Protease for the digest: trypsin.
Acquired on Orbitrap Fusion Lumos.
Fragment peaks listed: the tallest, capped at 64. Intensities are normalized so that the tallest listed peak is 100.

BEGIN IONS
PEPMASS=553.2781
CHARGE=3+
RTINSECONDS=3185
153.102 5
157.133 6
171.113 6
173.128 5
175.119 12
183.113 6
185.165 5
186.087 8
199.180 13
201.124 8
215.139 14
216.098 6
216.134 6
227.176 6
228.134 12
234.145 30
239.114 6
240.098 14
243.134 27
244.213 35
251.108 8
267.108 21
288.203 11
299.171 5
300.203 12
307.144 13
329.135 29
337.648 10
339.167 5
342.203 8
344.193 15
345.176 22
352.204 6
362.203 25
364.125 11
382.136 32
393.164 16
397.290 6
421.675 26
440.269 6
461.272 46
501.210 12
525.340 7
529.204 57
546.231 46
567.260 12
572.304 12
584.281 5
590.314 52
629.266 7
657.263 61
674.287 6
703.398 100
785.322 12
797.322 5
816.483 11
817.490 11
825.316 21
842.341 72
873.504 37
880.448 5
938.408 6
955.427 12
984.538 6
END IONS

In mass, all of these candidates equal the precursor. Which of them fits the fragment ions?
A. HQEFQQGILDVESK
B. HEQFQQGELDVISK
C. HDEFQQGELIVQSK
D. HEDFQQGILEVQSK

Candidate D. Matching b and y ions: 1 for A, 2 for B, 13 for C and 18 for D.

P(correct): 0.99
Fragment matches:
- 171.113: int(GI)
- 186.087: int(QG)
- 199.180: int(IL-CO)
- 215.139: int(LE-CO)
- 216.098: int(QS)
- 216.134: y2-H2O
- 227.176: int(IL)
- 228.134: int(VQ)
- 234.145: y2
- 239.114: a2
- 243.134: int(LE)
- 267.108: b2
- 299.171: int(QGI)
- 329.135: b5(2+)
- 342.203: int(LEV)
- 344.193: y3-H2O
- 345.176: y3-NH3
- 352.204: y6(2+)
- 362.203: y3
- 364.125: b3-H2O
- 382.136: b3
- 393.164: b6(2+)
- 421.675: b7(2+)
- 461.272: y4
- 501.210: a4
- 529.204: b4
- 572.304: y5-H2O
- 590.314: y5
- 629.266: a5
- 657.263: b5
- 703.398: y6
- 785.322: b6
- 816.483: y7
- 817.490: y7 iso1
- 825.316: b7-NH3
- 842.341: b7
- 873.504: y8
- 938.408: b8-NH3
- 955.427: b8
- 984.538: y9-NH3